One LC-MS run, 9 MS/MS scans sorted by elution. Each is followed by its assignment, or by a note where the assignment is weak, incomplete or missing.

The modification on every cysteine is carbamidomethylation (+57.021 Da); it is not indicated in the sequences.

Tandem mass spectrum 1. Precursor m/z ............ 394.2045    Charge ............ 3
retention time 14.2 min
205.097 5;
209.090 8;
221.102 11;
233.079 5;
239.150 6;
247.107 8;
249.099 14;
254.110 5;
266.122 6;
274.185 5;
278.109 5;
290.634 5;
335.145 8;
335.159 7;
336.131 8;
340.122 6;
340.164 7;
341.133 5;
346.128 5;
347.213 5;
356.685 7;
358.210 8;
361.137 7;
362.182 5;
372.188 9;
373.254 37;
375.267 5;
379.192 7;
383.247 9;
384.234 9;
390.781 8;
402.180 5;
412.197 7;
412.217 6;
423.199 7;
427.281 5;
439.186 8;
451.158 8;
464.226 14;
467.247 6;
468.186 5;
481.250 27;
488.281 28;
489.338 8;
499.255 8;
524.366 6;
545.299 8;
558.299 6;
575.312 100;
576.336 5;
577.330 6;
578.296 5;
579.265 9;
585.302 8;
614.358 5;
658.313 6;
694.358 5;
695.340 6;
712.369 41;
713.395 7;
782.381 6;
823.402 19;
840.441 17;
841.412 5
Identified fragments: 266.122 = internal QH, 274.185 = y2, 340.122 = internal HSD, 356.685 = y6++, 372.188 = internal DKQ, 373.254 = y3, 481.250 = internal KQHS, 488.281 = y4, 575.312 = y5, 694.358 = y6-H2O, 695.340 = y6-NH3, 712.369 = y6, 823.402 = y7-NH3
Potential peptides:
1. PDKQHSDVVR (confidence 0.99)

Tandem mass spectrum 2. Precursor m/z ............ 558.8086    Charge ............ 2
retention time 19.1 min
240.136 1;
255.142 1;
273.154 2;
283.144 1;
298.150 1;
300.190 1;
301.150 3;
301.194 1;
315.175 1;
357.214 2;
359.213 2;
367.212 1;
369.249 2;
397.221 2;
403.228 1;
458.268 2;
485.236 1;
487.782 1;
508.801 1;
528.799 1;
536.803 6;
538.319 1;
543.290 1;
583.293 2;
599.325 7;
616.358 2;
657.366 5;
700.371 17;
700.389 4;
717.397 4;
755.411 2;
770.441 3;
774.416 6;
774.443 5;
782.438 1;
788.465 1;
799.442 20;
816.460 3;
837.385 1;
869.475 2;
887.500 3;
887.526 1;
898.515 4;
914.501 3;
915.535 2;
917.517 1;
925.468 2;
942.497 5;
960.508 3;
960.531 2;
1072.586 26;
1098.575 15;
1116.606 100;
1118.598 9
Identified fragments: 273.154 = a3, 300.190 = internal TVV, 301.150 = b3, 315.175 = internal TGR, 357.214 = internal VVTG, 403.228 = y3, 458.268 = y8++, 599.325 = y5-NH3, 616.358 = y5, 700.371 = y6-NH3, 717.397 = y6, 799.442 = y7-NH3, 816.460 = y7, 898.515 = y8-NH3, 914.501 = a9, 915.535 = y8, 925.468 = b9-NH3, 942.497 = b9, 1116.606 = prec
Potential peptides:
1. (+43.01)-GTVVTGRVER (confidence 0.85)

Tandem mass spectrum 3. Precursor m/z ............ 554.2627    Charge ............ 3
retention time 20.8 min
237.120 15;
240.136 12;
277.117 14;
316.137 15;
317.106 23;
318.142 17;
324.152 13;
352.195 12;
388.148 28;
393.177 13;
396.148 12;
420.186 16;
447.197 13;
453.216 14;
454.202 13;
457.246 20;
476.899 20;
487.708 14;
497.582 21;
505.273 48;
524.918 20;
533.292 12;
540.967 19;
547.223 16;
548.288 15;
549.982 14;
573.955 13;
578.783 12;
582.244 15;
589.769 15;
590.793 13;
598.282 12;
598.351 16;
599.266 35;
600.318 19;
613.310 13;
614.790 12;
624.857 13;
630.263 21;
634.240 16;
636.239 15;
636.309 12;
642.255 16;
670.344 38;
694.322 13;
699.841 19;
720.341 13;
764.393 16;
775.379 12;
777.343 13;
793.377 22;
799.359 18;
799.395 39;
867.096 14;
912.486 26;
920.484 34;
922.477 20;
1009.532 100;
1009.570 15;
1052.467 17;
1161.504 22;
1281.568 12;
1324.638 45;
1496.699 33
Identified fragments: 237.120 = a2, 318.142 = b3-H2O, 393.177 = b4, 396.148 = internal EHE, 505.273 = y9++, 533.292 = y5, 634.240 = b7-H2O, 670.344 = y6, 799.395 = y7, 912.486 = y8, 1009.532 = y9
Potential peptides:
1. YTAGSGDPLEHESVKA (confidence 0.90)

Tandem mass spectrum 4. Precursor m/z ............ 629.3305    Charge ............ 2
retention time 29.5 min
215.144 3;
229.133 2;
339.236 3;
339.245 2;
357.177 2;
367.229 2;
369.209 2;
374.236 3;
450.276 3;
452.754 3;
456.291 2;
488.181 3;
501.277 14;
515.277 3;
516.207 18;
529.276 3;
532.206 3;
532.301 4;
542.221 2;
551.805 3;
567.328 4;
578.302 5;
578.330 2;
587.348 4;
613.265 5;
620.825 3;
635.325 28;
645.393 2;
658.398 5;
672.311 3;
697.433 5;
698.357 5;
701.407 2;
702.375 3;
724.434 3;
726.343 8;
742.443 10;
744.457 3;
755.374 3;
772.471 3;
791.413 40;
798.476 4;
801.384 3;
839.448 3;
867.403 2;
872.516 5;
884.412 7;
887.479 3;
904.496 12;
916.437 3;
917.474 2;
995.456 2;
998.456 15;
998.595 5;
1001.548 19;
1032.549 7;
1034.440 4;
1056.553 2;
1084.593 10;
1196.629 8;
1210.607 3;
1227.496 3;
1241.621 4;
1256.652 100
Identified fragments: 374.236 = y3, 515.277 = y5-NH3, 516.207 = b5, 532.301 = y5, 613.265 = b6, 645.393 = y6, 724.434 = y7-H2O, 726.343 = b7, 742.443 = y7, 839.448 = y8-H2O, 884.412 = b9, 998.456 = b10
Potential peptides:
1. M(+15.99)GT(-18.01)LDPLGTNIK (confidence 0.50)
2. M(+15.99)GTLD(-18.01)PLGTNIK (confidence 0.35)

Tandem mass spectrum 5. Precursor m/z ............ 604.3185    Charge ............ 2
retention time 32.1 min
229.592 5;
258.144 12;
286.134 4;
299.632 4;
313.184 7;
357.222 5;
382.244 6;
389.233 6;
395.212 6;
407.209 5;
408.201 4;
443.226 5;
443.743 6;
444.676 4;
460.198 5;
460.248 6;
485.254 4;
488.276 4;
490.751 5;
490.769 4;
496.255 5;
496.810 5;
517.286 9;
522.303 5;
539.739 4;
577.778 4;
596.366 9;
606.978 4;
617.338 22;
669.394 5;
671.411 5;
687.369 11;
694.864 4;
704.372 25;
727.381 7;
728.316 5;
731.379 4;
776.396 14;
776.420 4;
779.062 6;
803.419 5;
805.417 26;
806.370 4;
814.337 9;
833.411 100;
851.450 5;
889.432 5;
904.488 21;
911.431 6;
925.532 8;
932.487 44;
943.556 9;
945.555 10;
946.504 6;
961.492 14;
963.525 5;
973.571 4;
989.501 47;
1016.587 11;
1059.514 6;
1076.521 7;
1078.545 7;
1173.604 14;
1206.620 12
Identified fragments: 258.144 = y3-H2O, 408.201 = b7-H2O++, 617.338 = b5, 704.372 = b6, 805.417 = a7, 833.411 = b7, 904.488 = a8, 932.487 = b8, 989.501 = b9, 1059.514 = b10-NH3, 1076.521 = b10
Potential peptides:
1. FRELASEVGSL (confidence 0.99)

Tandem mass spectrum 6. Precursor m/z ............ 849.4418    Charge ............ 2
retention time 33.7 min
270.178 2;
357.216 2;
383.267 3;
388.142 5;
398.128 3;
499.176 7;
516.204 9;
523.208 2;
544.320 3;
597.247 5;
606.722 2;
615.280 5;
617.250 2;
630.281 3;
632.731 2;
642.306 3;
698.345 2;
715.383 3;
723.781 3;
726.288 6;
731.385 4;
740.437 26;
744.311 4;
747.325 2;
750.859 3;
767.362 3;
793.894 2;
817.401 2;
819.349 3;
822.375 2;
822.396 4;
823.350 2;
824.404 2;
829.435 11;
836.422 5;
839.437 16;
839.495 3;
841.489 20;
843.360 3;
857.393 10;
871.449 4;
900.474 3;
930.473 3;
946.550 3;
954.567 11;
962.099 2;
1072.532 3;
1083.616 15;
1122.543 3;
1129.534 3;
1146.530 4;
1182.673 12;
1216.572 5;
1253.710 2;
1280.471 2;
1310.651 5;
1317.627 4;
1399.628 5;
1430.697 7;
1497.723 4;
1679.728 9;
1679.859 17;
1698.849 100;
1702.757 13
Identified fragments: 270.178 = internal VAV, 388.142 = b4, 499.176 = b6-NH3, 516.204 = b6, 544.320 = y6, 597.247 = b7-H2O, 615.280 = b7, 726.288 = b8-H2O, 740.437 = y8, 744.311 = b8, 841.489 = y9, 857.393 = b9, 954.567 = y10, 1083.616 = y11, 1182.673 = y12, 1253.710 = y13
Potential peptides:
1. GDNTGAVELTPVAVAAGR (confidence 0.90)

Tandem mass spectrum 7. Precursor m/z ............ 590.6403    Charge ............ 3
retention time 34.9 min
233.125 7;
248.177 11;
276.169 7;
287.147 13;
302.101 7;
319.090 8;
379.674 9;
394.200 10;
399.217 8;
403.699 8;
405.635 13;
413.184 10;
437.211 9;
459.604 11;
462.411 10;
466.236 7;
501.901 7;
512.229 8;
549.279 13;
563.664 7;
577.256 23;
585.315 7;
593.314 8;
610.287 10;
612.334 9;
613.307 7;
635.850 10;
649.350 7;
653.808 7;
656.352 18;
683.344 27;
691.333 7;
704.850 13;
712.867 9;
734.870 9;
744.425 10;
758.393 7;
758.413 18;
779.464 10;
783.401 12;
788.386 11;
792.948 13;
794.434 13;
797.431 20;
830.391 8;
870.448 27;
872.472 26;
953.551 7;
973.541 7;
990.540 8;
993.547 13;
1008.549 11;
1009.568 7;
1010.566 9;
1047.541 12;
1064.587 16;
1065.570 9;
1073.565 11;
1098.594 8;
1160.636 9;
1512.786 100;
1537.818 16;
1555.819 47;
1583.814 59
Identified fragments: 248.177 = a2, 276.169 = b2, 394.200 = b7++, 577.256 = b5, 610.287 = y7, 649.350 = b11++, 783.401 = b15-H2O++, 870.448 = y9, 1047.541 = b9, 1160.636 = b10, 1512.786 = b14, 1555.819 = a15, 1583.814 = b15
Potential peptides:
1. FKDEGPILFIHTGGAPA (confidence 0.99)

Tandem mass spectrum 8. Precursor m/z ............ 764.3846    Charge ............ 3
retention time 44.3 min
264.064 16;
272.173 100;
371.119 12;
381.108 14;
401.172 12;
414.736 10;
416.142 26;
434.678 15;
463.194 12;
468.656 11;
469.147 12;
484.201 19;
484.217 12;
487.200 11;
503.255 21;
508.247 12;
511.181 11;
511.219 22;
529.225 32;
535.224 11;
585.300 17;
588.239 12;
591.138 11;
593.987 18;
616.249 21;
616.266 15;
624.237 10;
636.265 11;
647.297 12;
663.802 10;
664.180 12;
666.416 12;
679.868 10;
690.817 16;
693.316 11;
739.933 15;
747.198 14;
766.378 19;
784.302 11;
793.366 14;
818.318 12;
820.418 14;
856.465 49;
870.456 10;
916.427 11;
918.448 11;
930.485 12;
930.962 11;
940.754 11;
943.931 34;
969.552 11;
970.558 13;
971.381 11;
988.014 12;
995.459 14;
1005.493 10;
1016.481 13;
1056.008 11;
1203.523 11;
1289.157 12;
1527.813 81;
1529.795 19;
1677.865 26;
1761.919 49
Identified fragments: 272.173 = y2, 416.142 = b4, 503.255 = internal PEYI, 511.219 = b5-H2O, 529.225 = b5, 585.300 = internal PKPFD, 616.266 = b6, 856.465 = y7, 969.552 = y8
Potential peptides:
1. GDQDLSFGPEYIIPKPFDPR (confidence 0.80)

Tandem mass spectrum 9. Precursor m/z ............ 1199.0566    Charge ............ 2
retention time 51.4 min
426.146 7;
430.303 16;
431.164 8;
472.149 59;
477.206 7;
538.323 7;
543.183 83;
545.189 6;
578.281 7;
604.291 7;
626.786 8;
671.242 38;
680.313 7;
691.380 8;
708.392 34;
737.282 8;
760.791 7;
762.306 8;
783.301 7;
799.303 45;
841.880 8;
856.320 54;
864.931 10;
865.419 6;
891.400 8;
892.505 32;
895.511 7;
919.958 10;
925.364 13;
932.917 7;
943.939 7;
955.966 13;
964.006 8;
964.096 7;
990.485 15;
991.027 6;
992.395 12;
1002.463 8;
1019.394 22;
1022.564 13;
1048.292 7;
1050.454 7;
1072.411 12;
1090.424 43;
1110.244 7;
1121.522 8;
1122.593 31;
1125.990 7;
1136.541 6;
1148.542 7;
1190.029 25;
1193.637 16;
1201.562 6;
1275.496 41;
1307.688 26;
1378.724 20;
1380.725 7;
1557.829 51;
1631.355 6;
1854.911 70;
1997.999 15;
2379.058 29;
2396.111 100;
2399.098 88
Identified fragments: 430.303 = y4, 472.149 = b4, 477.206 = internal QQGY, 543.183 = b5, 671.242 = b6, 691.380 = y6-NH3, 708.392 = y6, 799.303 = b7, 856.320 = b8, 892.505 = y8, 990.485 = y19-NH3++, 1019.394 = b9, 1072.411 = b10-H2O, 1090.424 = b10, 1122.593 = y10, 1190.029 = prec-H2O++, 1193.637 = y11, 1275.496 = b12, 1307.688 = y12, 1378.724 = y13, 1854.911 = y17
Potential peptides:
1. CQ(-17.03)EAAQQGYANATELADYLVAK (confidence 0.65)

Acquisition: Species listed for the study: Saccharomyces cerevisiae and Escherichia coli str. K-12 substr. W3110. Ball-mill lysis, acetone or methanol/chloroform protein extraction, click-chemistry biotin tagging, enrichment on amino acid-blocked streptavidin beads with DTT elution, FASP tryptic digestion; nanoLC timsTOF Pro in PASEF mode. Conditions of this sample: extract: newly synthesised protein eluate (amino acid-blocked streptavidin beads). The digesting enzyme was trypsin. The measurements were made on Bruker Daltonics timsTOF series.